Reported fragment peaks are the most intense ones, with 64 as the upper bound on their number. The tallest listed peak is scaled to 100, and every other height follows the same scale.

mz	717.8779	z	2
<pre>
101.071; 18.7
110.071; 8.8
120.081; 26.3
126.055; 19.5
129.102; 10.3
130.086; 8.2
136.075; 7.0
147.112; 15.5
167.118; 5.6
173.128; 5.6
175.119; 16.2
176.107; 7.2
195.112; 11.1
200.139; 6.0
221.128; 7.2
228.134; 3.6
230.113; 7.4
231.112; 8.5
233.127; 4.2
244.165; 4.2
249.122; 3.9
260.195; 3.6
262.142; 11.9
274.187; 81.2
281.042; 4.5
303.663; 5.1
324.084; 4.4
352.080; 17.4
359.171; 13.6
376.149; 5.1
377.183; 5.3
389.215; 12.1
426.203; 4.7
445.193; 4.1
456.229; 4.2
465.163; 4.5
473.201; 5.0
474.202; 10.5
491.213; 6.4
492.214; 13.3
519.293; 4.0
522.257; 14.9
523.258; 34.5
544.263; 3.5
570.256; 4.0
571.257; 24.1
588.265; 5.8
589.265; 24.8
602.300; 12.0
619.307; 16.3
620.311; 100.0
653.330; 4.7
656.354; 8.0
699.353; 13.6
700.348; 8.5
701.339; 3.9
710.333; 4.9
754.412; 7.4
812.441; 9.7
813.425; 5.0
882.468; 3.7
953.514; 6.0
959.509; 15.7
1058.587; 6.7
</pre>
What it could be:
1. FTQVFGVHQMLK, 99%
PTMs: none
Precursor error: -5.4 ppm
Share of listed intensity explained: 23%
Organism: Homo sapiens
Measured neutral mass: 1433.741 Da
Residues whose order the peaks leave open: F1-T2, G6-V7, Q9-M10
Fragment ions: immonium Q at 101.071, immonium H at 110.071, immonium F at 120.081, y1-H2O at 129.102, y1-NH3 at 130.086, y1 at 147.112, a2 at 221.128, b2-H2O at 231.112, b2 at 249.122, y2 at 260.195, b3-H2O at 359.171, b3 at 377.183, y4 at 519.293, y5 at 656.354, y7 at 812.441, y8 at 959.509, y9 at 1058.587

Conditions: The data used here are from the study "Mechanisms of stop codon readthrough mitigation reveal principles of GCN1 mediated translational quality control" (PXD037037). The study covers Caenorhabditis elegans and Homo sapiens. Digestion protease: trypsin. Data were collected with HCD fragmentation on Q Exactive HF.